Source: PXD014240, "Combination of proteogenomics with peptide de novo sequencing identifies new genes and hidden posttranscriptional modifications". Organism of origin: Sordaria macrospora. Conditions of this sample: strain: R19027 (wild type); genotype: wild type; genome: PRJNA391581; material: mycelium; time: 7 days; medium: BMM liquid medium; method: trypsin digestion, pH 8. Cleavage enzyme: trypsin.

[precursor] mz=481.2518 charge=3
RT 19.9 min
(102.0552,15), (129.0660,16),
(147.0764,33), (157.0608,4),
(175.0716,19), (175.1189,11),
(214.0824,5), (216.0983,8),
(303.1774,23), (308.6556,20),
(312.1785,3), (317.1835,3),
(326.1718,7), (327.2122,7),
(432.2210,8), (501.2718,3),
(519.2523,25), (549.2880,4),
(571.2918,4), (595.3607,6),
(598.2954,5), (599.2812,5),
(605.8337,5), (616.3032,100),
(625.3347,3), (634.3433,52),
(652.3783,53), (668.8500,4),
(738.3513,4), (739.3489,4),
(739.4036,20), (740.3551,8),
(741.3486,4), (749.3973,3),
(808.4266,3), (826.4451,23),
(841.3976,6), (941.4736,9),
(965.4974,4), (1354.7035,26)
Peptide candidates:
  SSGLRPLDPSEQR, 0.99
Modified residues: none | Chemical formula: C59H100N20O22 | Error: +1.0 ppm | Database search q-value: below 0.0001 | Species: Sordaria macrospora | Precursor neutral mass: 1440.734 Da
Ion assignments:
102.0552 Imm-E
147.0764 a2
157.0608 b2-H2O
175.0716 b2
175.1189 y1
214.0824 b3-H2O
303.1774 y2
308.6556 y5++
326.1718 internal PLD
327.2122 internal GLR
432.2210 y3
501.2718 b5
519.2523 y4
549.2880 y9++
598.2954 y5-H2O
599.2812 y5-NH3
605.8337 y10++
616.3032 y5
625.3347 y11-H2O++
634.3433 y11++
668.8500 y12-H2O++
808.4266 b8-H2O
826.4451 b8
941.4736 y8
1354.7035 y12